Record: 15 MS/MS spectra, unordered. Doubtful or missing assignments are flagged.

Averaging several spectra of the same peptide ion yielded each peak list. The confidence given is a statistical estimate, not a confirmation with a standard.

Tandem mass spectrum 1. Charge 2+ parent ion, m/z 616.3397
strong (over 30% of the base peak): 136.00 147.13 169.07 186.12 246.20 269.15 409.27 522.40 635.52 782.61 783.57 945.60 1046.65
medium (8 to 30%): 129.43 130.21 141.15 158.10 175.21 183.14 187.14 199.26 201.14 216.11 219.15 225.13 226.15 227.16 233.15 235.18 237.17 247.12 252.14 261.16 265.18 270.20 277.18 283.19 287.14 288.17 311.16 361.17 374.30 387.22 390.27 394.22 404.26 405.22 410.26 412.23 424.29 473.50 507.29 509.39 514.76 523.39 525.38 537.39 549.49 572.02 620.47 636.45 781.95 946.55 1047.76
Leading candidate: ANTYFLIYVK
Match confidence: 99%
Also possible: -
Ion assignments:
ion	m/z
y6	782.61
y3	409.27
y1	147.13
b2	186.12
y7	945.60
immonium Y	136.00
y5	635.52
y4	522.40
b2-NH3	169.07
y6 M+1	783.57
b3-H2O	269.15
y2	246.20
y8	1046.65
b3	287.14
y7 M+1	946.55
y5 M+1	636.45
y3 M+1	410.26
y4 M+1	523.39
a2	158.10
y7^2	473.50
y8 M+1	1047.76

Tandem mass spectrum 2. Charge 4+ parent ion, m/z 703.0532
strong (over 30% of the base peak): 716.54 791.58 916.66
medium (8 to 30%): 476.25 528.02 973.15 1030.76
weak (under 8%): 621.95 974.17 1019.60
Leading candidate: C(+57.02)AGTLC(+57.02)SDILHHSC(+57.02)ERPDTC(+57.02)TYR
Match confidence: 60%
Also possible: -
Ion assignments:
ion	m/z
y12^2	791.58
y17^3	716.54
y14^2	916.66
y15^2	973.15
y16^2	1030.76
y12^3	528.02
y11-H2O^3	476.25

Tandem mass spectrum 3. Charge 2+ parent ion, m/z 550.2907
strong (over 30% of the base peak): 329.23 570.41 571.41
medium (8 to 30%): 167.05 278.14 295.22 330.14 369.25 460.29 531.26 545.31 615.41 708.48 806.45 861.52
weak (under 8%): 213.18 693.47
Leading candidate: AAPTLTTDGPR
Match confidence: 60%
Also possible: -
Ion assignments:
ion	m/z
y3	329.23
y5	545.31

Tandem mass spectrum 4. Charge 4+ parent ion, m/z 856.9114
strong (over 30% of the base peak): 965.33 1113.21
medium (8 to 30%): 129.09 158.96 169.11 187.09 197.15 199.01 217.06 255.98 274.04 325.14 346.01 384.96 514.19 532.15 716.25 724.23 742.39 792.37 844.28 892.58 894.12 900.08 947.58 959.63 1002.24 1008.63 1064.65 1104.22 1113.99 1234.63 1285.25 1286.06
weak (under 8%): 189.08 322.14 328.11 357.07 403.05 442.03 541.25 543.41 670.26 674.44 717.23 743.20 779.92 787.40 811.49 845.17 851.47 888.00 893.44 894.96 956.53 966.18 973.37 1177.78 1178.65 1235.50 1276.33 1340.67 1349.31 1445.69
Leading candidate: DASEEPVQTNEPSEQPLKTEEIEKPQQSEK
Match confidence: 99%
Also possible: -
Ion assignments:
ion	m/z
y25^3	965.33
y19^2	1113.21
y6	716.25
y19^3	742.39
y22^2	1285.25
y15^2	892.58
y23^3	900.08
b2-H2O	169.11
y3-NH3	346.01
b4-H2O	384.96
a2	158.96
y21^2	1234.63
b3	274.04
b2	187.09
y1-H2O	129.09
y19-H2O^2 or y29^3	1104.22
b5	532.15
y18^2	1064.65
y16-H2O^2	947.58
y7	844.28
b5-H2O	514.19
b3-H2O	255.98
y20^2	1177.78
y6 M+1	717.23
y8	973.37
b4	403.05
y12	1445.69
y23^2	1349.31
y22-H2O^2	1276.33
y13^2	787.40
y7 M+1	845.17

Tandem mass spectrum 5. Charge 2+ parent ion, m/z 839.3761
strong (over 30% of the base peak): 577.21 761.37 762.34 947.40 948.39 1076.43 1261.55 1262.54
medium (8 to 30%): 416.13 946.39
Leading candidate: DATEGQEGEAIAEETK
Match confidence: 90%
Also possible: -
Ion assignments:
ion	m/z
y9	947.40
y5	577.21
y10	1076.43
y12	1261.55
y9 M+1	948.39
y12 M+1	1262.54
y7	761.37
y7 M+1	762.34

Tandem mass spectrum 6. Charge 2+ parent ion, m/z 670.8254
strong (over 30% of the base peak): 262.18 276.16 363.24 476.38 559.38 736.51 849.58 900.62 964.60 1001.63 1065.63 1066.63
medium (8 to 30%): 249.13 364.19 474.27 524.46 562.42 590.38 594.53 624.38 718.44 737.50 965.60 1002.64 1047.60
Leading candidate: AGM(+15.99)TDLLM(+15.99)LTDK
Match confidence: 99%
Also possible: -
Ion assignments:
ion	m/z
y9	1065.63
y6	736.51
y8	964.60
y7	849.58
y4	476.38
y3	363.24
y2	262.18
b3	276.16
y9 M+1	1066.63
y8 M+1	965.60
y6 M+1	737.50
y9-H2O	1047.60
y9-H2O^2	524.46
b5-H2O	474.27
y3 M+1	364.19
b7	718.44

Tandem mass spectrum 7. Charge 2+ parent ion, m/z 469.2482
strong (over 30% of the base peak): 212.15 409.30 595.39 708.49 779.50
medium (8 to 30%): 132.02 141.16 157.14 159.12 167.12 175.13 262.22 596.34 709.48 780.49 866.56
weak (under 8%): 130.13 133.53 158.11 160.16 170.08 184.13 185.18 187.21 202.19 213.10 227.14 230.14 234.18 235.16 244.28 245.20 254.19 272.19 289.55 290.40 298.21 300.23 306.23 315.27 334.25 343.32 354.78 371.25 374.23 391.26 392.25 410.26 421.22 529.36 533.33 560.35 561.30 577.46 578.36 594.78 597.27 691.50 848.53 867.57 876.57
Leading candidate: ASALWFSR
Match confidence: 99%
Also possible: -
Ion assignments:
ion	m/z
y4	595.39
b3-H2O	212.15
y3	409.30
y5	708.49
y6	779.50
y4 M+1	596.34
b2-H2O	141.16
y1	175.13
y1-H2O	157.14
y7	866.56
y6 M+1	780.49
y5 M+1	709.48
y2	262.22
b3	230.14
y3-NH3	392.25
y4-NH3	578.36
y2-NH3	245.20
y3 M+1	410.26
a4	315.27
y7 M+1	867.57
y4-H2O	577.46
y4^2	298.21
y3-H2O	391.26
y7-H2O	848.53
b5	529.36

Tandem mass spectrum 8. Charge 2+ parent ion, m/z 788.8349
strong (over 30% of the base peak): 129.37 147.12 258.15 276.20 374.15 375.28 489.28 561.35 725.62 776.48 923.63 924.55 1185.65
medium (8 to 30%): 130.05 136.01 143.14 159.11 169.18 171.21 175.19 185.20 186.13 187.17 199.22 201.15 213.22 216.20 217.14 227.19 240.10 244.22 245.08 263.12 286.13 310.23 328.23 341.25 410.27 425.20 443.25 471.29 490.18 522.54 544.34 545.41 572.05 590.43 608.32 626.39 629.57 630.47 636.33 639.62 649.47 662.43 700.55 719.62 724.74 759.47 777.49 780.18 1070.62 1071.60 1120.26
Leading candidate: EDM(+15.99)DFFNTWVEK
Match confidence: 99%
Also possible: -
Ion assignments:
ion	m/z
y7	923.63
b3-H2O	374.15
b4-H2O	489.28
y6	776.48
y1	147.12
y2	276.20
y4	561.35
y7 M+1	924.55
y9	1185.65
immonium W	159.11
y8	1070.62
y5	662.43
y6 M+1	777.49
y4-NH3	544.34
b5-H2O	636.33
y6-NH3	759.47
b4-H2O M+1	490.18
prec-H2O^2	780.18
b2-H2O	227.19
y8 M+1	1071.60

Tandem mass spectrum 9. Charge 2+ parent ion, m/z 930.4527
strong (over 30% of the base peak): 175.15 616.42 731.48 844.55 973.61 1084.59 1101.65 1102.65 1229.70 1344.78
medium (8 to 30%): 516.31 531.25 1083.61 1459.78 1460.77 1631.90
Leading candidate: DITADDKQELDEALQR
Match confidence: 99%
Also possible: -
Ion assignments:
ion	m/z
y9	1101.65
y8	973.61
y5	616.42
y1	175.15
y6	731.48
y7	844.55
y9 M+1	1102.65
y10	1229.70
y9-NH3	1084.59
y11	1344.78
y12	1459.78
y9-H2O	1083.61
y12 M+1	1460.77
y14	1631.90
b5	516.31

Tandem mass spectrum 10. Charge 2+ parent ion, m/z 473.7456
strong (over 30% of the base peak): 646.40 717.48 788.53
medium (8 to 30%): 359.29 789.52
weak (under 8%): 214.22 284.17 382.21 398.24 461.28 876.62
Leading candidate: ASAAGEAIEK
Match confidence: 90%
Also possible: -
Ion assignments:
ion	m/z
y6	646.40
y7	717.48
y8	788.53
y7^2	359.29
y8 M+1	789.52
b4-NH3	284.17

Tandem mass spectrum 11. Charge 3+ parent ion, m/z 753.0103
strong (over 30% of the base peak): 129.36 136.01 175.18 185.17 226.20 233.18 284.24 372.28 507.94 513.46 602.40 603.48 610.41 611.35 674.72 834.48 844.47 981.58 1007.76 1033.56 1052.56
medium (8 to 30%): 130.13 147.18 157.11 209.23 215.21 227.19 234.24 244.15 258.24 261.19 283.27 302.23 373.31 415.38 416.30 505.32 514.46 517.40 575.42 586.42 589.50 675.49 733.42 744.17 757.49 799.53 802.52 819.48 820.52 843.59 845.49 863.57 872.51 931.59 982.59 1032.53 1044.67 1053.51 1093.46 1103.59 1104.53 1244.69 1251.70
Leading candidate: DKPGQYESHYAFTMPGLC(+57.02)R
Match confidence: 90%
Also possible: -
Ion assignments:
ion	m/z
y17^2	1007.76
y5	602.40
y9	1052.56
b2-H2O	226.20
y8	981.58
immonium Y	136.01
y7	834.48
y1	175.18
y1-H2O	157.11
b14-H2O^2	819.48
y9 M+1	1053.51
y4	505.32
b2	244.15
y6	733.42
y8 M+1	982.59

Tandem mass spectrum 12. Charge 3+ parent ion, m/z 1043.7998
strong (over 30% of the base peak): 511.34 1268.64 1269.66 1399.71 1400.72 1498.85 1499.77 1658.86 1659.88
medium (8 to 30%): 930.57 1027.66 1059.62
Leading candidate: EALIEEM(+15.99)NLDPTVC(+57.02)VMGEDVGHYGGSYK
Match confidence: 55%
Also possible: -
Ion assignments:
ion	m/z
y12	1268.64
y13	1399.71
y15	1658.86
y12 M+1	1269.66
y5	511.34
y13 M+1	1400.72
y15 M+1	1659.88
y14	1498.85
y14 M+1	1499.77
b9	1059.62

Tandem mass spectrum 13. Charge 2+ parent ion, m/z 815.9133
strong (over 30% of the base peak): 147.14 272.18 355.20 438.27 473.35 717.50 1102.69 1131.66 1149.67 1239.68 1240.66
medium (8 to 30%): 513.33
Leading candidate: C(+57.02)KPPC(+57.02)SALLNPFAR
Match confidence: 60%
Also possible: -
Ion assignments:
ion	m/z
y6	717.50
b2-NH3	272.18

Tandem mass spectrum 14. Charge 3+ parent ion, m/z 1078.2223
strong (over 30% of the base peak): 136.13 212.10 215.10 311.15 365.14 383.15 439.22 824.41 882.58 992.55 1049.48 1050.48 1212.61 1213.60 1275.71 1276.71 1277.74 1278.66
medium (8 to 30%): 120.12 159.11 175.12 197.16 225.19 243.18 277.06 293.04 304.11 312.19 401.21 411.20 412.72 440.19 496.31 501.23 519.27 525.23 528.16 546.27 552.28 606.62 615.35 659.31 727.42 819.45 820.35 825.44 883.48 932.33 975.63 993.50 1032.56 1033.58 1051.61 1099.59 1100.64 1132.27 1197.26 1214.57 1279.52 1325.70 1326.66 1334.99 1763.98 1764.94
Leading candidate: ELGTYLYESLLSVPN(+0.98)VQIYGPAPSQTVHR
Match confidence: 55%
Also possible: ELGTYLYESLLSVPNVQ(+0.98)IYGPAPSQTVHR (prob. 40%)
Ion assignments (top candidate):
ion	m/z
y11	1212.61
y10	1049.48
y7	824.41
y11 M+1	1213.60
y9	992.55
y10 M+1	1050.48
a2	215.10
b4-H2O	383.15
immonium Y	136.13
b5-H2O	546.27
y9 M+1	993.50
y1	175.12
b4	401.21
b6-H2O	659.31
y7^2	412.72
y12	1325.70
y2	312.19
y12 M+1	1326.66
y7 M+1	825.44
y17^2	932.33
y19^2 or y10-NH3	1032.56
b2-H2O	225.19
y22^2	1197.26
b2	243.18
y3	411.20
y10^2	525.23
y6	727.42

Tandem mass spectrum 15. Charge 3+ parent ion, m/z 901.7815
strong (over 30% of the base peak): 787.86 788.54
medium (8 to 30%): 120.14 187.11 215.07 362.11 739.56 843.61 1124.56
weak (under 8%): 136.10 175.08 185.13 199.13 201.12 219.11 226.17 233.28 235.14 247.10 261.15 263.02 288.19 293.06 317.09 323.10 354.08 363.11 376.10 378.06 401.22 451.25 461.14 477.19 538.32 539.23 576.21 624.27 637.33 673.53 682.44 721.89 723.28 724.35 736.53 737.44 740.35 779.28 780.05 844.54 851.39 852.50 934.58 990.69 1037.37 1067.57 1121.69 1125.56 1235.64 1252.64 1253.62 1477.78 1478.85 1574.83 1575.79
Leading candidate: DVFVDFIYEPPQ(+0.98)QGSEDVVHLLR
Match confidence: 60%
Also possible: DVFVDFIYEPPQQ(+0.98)GSEDVVHLLR (prob. 40%)
Ion assignments (top candidate):
ion	m/z
y14^2	788.54
b3	362.11
immonium F	120.14
b2	215.07
y13^2	739.56
a2	187.11
y10	1124.56
y4	538.32
y6	736.53
y11	1252.64
y10 M+1	1125.56
immonium Y	136.10
y1	175.08
b3 M+1	363.11
b6	723.28
y5	637.33
b5	576.21
b4	461.14
y7	851.39
y3^2	201.12
y11 M+1	1253.62
y16^2	934.58
y3	401.22
y6 M+1	737.44
y9	1067.57
y11-NH3	1235.64
y2	288.19

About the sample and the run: The biological material was derived from Zea mays. Fragmentation used: HCD. Fragment tolerance: 0.5 m/z.